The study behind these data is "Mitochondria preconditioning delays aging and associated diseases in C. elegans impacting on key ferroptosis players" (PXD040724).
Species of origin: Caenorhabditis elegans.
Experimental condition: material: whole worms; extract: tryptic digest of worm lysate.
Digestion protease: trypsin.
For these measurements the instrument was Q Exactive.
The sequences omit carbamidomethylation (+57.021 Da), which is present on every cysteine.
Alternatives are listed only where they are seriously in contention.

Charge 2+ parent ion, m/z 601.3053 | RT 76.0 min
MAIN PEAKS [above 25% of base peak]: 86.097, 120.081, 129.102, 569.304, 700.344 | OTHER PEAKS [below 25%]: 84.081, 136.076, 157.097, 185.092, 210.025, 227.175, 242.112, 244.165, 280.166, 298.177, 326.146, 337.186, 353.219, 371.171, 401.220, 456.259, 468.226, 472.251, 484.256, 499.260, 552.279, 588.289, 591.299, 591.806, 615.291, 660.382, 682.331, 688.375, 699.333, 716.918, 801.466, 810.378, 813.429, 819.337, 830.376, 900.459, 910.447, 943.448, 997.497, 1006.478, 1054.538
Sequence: FGPSLMPGGNPK
Est. probability: 0.99
Modifications: none
Formula: C54H84N14O15S
Explained intensity: 81%
Backbone bonds with an ion: 8 of 11
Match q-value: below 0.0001
Source protein: 6-phosphogluconate dehydrogenase, decarboxylating (T25B9.9, Q17761)
Protein positions: 137-148
Protein's organism: Caenorhabditis elegans
Neutral mass: 1200.596 Da
Order not shown by the fragments: G8-N10, P11-K12
Peaks accounted for: 244.165 y2 | 472.251 y5 | 569.304 y6 | 700.344 y7 | 813.429 y8 | 900.459 y9 | 499.260 y10 2+ | 1054.538 y11 | 129.102 y1-H2O | 552.279 y6-NH3 | 371.171 b4-H2O | 484.256 b5-H2O | 615.291 b6-H2O | 157.097 int. PS-CO | 185.092 int. PS | 242.112 int. GPS | 280.166 int. PSL-H2O | 298.177 int. PSL | 326.146 int. PGGN | 84.081 Imm-K-NH3 | 86.097 Imm-L/I | 120.081 Imm-F